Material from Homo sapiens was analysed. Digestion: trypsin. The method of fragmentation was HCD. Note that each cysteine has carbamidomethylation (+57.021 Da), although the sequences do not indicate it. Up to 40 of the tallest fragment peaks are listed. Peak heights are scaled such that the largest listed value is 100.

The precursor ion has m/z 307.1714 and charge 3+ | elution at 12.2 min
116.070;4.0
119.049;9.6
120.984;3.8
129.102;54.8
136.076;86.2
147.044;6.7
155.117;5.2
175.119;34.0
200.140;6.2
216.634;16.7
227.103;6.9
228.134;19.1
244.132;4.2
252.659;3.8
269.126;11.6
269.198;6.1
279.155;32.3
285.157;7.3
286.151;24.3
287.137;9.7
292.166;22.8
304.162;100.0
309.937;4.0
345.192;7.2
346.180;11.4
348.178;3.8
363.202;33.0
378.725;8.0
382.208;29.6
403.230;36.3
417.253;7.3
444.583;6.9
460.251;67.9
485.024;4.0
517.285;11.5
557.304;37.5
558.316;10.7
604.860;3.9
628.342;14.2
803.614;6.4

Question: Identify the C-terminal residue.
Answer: Arginine [R].

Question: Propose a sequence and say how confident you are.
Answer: YKAPGVER (very high, 99%)

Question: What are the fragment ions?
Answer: imm. Y at 136.08 | y1 at 175.12 | KA internal at 200.14 | y5++ at 279.16 | y2-H2O at 286.15 | y2-NH3 at 287.14 | b2 at 292.17 | y2 at 304.16 | b3-H2O at 345.19 | b3-NH3 at 346.18 | b3 at 363.20 | y7++ at 378.73 | y3 at 403.23 | b4 at 460.25 | y5 at 557.30 | y6 at 628.34

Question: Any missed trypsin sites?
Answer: n = 1; after K2.

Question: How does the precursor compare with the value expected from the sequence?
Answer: m/z calculated: 307.1714. Resulting error: +0.1 ppm.

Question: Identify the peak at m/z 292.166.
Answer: mz=292.166; ion=b2; description=the first 2 residues (YK), charge 1+

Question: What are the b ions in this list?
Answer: b2, b3 and b4.